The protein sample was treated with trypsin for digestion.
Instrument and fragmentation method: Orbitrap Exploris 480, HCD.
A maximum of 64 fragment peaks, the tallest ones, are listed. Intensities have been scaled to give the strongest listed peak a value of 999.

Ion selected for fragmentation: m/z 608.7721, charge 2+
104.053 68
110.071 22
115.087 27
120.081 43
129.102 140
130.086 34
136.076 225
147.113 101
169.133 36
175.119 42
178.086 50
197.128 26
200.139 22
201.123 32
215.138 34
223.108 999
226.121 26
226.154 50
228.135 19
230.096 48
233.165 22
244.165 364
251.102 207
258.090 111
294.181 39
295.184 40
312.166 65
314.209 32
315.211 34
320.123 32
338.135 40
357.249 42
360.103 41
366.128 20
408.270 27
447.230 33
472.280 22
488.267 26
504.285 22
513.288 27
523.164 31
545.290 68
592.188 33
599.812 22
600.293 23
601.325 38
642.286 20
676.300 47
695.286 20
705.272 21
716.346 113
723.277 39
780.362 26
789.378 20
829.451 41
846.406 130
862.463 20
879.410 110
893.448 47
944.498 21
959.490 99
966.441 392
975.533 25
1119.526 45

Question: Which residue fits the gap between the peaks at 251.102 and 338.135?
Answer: The separation is 87.033, consistent with serine (S) at residue mass 87.032.

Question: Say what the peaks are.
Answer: 129.10 (y(1)-H2O) | 130.09 (y(1)-NH3) | 136.08 (imm Y) | 147.11 (y(1)) | 223.11 (a(2)) | 226.15 (y(2)-H2O) | 244.17 (y(2)) | 251.10 (b(2)) | 320.12 (b(3)-H2O) | 338.14 (b(3)) | 357.25 (y(3)) | 360.10 (internal-DED) | 366.13 (internal-SYD) | 472.28 (y(4)) | 523.16 (internal-YDED) | 601.33 (y(5)) | 716.35 (y(6)) | 879.41 (y(7)) | 966.44 (y(8))

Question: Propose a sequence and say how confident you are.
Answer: SYSYDEDIPK
Assignment confidence: 99%

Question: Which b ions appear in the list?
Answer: b2 and b3.

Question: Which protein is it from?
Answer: Thiol:disulfide interchange protein DsbD (dsbD, A0A6N2T236, Bacteroides intestinalis), residues 660 to 669; number of other genes with the same peptide: 6.

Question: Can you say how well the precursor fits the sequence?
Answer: Referenced to the computed m/z of 608.7721, the error is +0.1 ppm.

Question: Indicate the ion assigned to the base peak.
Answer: It is a(2) at m/z 223.108: the first 2 residues (SY), charge 1+, minus CO.